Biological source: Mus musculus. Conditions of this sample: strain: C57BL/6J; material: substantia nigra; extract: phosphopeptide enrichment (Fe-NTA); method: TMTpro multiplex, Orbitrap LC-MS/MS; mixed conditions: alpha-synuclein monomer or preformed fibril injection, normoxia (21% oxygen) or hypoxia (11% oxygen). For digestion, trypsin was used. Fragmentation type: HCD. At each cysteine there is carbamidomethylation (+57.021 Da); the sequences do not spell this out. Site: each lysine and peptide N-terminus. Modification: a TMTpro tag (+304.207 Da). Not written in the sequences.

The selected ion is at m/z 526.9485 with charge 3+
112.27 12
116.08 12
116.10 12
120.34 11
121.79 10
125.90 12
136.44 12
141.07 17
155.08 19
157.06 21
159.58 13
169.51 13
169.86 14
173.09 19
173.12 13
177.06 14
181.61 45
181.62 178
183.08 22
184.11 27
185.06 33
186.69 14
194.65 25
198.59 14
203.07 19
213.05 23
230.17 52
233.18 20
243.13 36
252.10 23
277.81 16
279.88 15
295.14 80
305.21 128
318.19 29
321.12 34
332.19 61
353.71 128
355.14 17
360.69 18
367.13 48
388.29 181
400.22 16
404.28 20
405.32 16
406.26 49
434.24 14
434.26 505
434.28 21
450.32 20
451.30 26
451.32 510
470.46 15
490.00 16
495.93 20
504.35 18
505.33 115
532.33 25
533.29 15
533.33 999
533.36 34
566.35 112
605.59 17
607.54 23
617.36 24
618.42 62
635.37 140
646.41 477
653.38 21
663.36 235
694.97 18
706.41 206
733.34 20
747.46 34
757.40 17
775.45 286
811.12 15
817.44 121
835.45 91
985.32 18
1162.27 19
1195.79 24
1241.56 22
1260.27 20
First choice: EVIEAS(ph)DK
Confidence: very strong
Runners-up: none
Modified residues: phosphorylation on S6
Elemental formula: C53[13C]14H114N11[15N]4O25P
Mass error: +2.4 ppm
Matched intensity: 66%
Residues the ladder does not order: none
Labelled peaks: 451.32 [y(1)] | 566.35 [y(2)] | 733.34 [y(3)] | 434.26 [b(1)] | 533.33 [b(2)] | 646.41 [b(3)] | 775.45 [b(4)] | 635.37 [y(3)-H3PO4] | 318.19 [y(3)-H3PO4²⁺] | 706.41 [y(4)-H3PO4] | 353.71 [y(4)-H3PO4²⁺] | 835.45 [y(5)-H3PO4] | 406.26 [a(1)] | 505.33 [a(2)] | 618.42 [a(3)] | 747.46 [a(4)] | 243.13 [internal IE] | 305.21 [cleaved tag]